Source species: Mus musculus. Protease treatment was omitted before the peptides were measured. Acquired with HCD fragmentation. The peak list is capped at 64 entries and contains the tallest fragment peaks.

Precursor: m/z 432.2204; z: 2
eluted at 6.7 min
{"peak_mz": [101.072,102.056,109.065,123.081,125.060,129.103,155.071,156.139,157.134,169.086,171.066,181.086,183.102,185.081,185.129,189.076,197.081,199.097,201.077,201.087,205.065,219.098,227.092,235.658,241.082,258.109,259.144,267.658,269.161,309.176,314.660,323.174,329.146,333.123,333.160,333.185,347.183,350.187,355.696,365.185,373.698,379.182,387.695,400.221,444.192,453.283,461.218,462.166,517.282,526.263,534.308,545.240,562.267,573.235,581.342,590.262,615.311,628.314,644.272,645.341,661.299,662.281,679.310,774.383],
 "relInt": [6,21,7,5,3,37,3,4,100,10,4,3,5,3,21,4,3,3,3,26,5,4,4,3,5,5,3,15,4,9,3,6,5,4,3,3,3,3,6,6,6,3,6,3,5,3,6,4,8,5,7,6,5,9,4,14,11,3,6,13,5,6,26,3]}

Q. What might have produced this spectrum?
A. AIKGM[Oxidation]QEA, 98%

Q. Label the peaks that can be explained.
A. 101.072 [imm. Q]; 102.056 [imm. E]; 157.134 [a(2)]; 185.129 [b(2)]; 201.087 [y(2)-18]; 205.065 [int GM[Oxidation]]; 219.098 [y(2)]; 258.109 [int QE]; 259.144 [b(5)(2+)]; 314.660 [b(6)-17(2+)]; 323.174 [b(6)(2+)]; 329.146 [y(3)-18]; 333.123 [int GM[Oxidation]Q]; 333.160 [int KGM[Oxidation]]; 379.182 [b(7)-17(2+)]; 387.695 [b(7)(2+)]; 400.221 [precursor-64(2+)]; 453.283 [b(5)-64]; 461.218 [int KGM[Oxidation]Q]; 462.166 [int GM[Oxidation]QE]; 517.282 [b(5)]; 581.342 [b(6)-64]; 615.311 [y(6)-64]; 628.314 [b(6)-17]; 645.341 [b(6)]; 661.299 [y(6)-18]; 662.281 [y(6)-17]; 679.310 [y(6)]; 774.383 [b(7)]

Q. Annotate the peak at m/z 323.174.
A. m/z 323.174 is identified as b(6)(2+), representing the first 6 residues (AIKGMQ), charge 2+.

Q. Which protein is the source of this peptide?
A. Amphiphysin (Amph, Q7TQF7), residues 66 to 73 (not unique: other genes encoding it, 1).

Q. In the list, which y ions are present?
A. y2 and y6.